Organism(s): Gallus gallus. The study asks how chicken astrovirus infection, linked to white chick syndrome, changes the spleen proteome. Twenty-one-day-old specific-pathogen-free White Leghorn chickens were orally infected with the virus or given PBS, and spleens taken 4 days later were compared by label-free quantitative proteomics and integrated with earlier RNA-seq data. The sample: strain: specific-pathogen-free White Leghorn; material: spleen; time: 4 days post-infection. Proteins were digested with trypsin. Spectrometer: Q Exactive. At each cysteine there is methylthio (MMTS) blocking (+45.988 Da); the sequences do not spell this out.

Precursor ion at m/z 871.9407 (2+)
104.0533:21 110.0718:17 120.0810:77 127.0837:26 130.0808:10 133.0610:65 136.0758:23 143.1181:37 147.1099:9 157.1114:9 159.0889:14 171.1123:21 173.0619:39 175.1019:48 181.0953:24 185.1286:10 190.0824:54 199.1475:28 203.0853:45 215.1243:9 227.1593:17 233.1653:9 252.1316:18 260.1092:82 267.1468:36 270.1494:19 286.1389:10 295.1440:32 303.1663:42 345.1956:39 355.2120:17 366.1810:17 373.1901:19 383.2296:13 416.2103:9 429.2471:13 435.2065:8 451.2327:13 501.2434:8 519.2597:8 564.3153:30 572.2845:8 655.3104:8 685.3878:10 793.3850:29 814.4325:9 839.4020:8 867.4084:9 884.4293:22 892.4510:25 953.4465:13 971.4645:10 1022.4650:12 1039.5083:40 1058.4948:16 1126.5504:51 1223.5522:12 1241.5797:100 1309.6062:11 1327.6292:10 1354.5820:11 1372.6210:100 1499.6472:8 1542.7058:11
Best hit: FFASFGNLSSPTAILGN [high, 99%]
Modified residues: none
Precursor error: -0.4 ppm
Cleavages seen: 9 of 16
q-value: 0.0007
Observed mass: 1741.867 Da
Cleavage: one end was not made by the enzyme
Residues whose order the peaks leave open: S4-L8, P11-A13
Interpreted peaks: Imm-F at 120.0810 | y1+ at 133.0610 | y2+ at 190.0824 | a2+ at 267.1468 | y3-NH3+ at 286.1389 | b2+ at 295.1440 | y3+ at 303.1663 | b3+ at 366.1810 | int PTAI at 383.2296 | b4-H2O+ at 435.2065 | y7+ at 685.3878 | b8-NH3+ at 867.4084 | b8+ at 884.4293 | b9-H2O+ at 953.4465 | b9+ at 971.4645 | b10+ at 1058.4948 | b13+ at 1327.6292